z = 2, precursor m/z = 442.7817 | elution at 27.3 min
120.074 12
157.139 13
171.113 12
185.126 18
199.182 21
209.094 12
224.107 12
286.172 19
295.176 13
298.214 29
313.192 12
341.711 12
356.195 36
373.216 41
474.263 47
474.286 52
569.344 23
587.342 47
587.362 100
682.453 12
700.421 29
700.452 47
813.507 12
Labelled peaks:
373.22,y_3 +PTR
474.26,y_4 +T
587.34,y_5 +L
700.42,y_6 +I
813.51,y_7 +L
185.13,b_2 +AL
298.21,b_3 +I
356.20,y_3-NH3
569.34,y_5-H2O
341.71,y_6-H2O(2+)
Best hit: ALILTPTR (99%)
Mods: none
Chemical formula: C40H73N11O11
Mass error: -0.3 ppm
Backbone bonds with an ion: 5 of 7
Protein's organism: Escherichia coli

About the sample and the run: Digestion: trypsin. Tandem mass spectra were obtained on TripleTOF 5600.